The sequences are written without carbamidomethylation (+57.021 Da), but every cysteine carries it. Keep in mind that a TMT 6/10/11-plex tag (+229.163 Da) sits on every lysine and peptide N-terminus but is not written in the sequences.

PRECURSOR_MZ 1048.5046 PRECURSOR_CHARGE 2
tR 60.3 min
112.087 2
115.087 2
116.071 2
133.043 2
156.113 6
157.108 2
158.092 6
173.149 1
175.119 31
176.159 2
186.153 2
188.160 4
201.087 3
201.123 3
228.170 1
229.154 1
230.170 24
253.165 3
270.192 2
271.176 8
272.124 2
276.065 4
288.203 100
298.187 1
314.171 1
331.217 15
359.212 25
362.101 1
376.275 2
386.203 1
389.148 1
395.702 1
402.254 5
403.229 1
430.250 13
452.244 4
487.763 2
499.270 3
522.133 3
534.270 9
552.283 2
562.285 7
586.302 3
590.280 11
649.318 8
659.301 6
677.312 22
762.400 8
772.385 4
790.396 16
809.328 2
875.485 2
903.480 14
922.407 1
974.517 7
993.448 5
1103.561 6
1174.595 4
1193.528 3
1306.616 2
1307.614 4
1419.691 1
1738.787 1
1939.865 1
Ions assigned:
m/z 112.09: immonium R-NH3
m/z 133.04: immonium C(cam)
m/z 157.11: y_1-H2O
m/z 158.09: y_1-NH3
m/z 175.12: y_1
m/z 201.09: int AE
m/z 201.12: int SI
m/z 230.17: whole tag
m/z 270.19: y_2-H2O
m/z 271.18: y_2-NH3
m/z 272.12: int AEA
m/z 276.07: int CD
m/z 288.20: y_2
m/z 314.17: int LAE
m/z 331.22: a_1
m/z 359.21: b_1
m/z 362.10: int DMD
m/z 386.20: y_3-NH3
m/z 389.15: int LCD
m/z 402.25: a_2
m/z 403.23: y_3
m/z 430.25: b_2
m/z 522.13: int CDMD
m/z 534.27: y_4
m/z 562.29: a_3
m/z 590.28: b_3
m/z 649.32: a_4
m/z 659.30: b_4-H2O
m/z 677.31: b_4
m/z 762.40: a_5
m/z 772.39: b_5-H2O
m/z 790.40: b_5
m/z 809.33: y_6
m/z 875.49: a_6
m/z 903.48: b_6
m/z 922.41: y_7
m/z 974.52: b_7
m/z 993.45: y_8
m/z 1103.56: b_8
m/z 1174.60: b_9
m/z 1193.53: y_10
m/z 1306.62: y_11
m/z 1307.61: y_11 iso1
m/z 1419.69: y_12
Proposed sequence: EACSILAEALCDMDIR
Conf.: almost certain
Monoisotopic mass: 2094.9951 Da | Matched intensity: 90% | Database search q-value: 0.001 | From protein: Protein phosphatase 1 regulatory subunit 12B (Ppp1r12b, Q8BG95) | Residues: 264-279 | Measured neutral mass: 2094.995 Da | Stretches of unproven order: C11-D12

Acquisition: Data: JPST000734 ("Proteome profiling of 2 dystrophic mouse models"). Sampled organism(s): Mus musculus. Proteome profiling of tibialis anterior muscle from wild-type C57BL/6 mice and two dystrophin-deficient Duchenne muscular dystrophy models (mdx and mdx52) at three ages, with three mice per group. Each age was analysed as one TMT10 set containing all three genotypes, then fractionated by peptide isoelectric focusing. The sample: strain: C57BL/6 background; material: tibialis anterior muscle; health: mixed: healthy and Duchenne muscular dystrophy models; time: 16 weeks of age; multiplexed genotypes: wild type, mdx, mdx52 (3 mice each); fraction: IEF fraction 10. The digest was prepared with trypsin. Fragment spectra were generated by HCD and measured on Q Exactive.